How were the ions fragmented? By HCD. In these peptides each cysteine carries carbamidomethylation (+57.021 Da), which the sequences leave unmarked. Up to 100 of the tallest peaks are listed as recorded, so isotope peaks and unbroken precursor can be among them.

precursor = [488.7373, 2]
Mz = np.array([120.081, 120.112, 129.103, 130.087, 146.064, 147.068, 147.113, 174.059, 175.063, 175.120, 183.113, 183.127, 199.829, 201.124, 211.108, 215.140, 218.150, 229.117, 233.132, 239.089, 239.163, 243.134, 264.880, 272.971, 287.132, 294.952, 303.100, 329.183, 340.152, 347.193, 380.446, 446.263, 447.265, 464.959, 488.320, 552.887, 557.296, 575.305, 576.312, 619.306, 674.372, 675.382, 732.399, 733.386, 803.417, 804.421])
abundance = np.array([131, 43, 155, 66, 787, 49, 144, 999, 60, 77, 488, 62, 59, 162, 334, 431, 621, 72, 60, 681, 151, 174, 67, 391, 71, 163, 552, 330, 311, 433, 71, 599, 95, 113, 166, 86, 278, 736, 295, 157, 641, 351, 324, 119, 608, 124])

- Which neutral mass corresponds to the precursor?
  The calculation (m/z − 1.00728) × 2 returns 975.460 Da.

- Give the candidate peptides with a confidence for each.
  (+42.01)-MEVEVEAK
Chance of being right: 99%
Not ruled out: n/a

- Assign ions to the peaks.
  y1-H2O at 129.10; y1-NH3 at 130.09; a1 at 146.06; a1+i at 147.07; y1 at 147.11; b1 at 174.06; b1+i at 175.06; y2-NH3 at 201.12; internal EV-H2O at 211.11; y2 at 218.15; internal EV at 229.12; b2 at 303.10; y3-H2O at 329.18; y3 at 347.19; y4 at 446.26; y4+i at 447.27; y5-H2O at 557.30; y5 at 575.31; y5+i at 576.31; y6 at 674.37; y7 at 803.42; y7+i at 804.42